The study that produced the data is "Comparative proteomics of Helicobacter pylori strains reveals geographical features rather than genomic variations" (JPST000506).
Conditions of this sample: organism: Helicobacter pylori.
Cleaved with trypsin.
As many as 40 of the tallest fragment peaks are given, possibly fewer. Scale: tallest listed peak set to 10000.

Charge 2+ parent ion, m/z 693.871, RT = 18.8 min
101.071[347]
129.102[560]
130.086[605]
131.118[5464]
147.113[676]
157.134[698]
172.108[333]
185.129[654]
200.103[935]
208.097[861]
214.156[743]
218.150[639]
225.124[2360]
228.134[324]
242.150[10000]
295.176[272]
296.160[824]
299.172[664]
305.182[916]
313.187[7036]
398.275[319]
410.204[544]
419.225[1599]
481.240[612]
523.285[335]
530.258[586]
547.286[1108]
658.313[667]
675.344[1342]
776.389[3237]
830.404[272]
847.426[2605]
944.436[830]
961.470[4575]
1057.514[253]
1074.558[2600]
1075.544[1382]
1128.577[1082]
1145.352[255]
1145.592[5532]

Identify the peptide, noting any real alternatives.
IQALNATQQNSAK - 0.99

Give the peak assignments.
b2	242.150
b3	313.187
y11	1145.592
y9	961.470
y7	776.389
y8	847.426
y10	1074.558
b2-NH3	225.124
y4	419.225
y6	675.344
y5	547.286
internal-QA	200.103
y3	305.182
y9-NH3	944.436
b3-NH3	296.160
a2	214.156
internal-AL-CO	157.134
y1	147.113
y6-NH3	658.313
internal-ALN	299.172
internal-AL	185.129
y2	218.150
y9²⁺	481.240
y1-NH3	130.086
y5-NH3	530.258
y1-H2O	129.102
Q immonium	101.071
b5-NH3	523.285
internal-QA-CO	172.108
internal-LN	228.134
b3-H2O	295.176
y8-NH3	830.404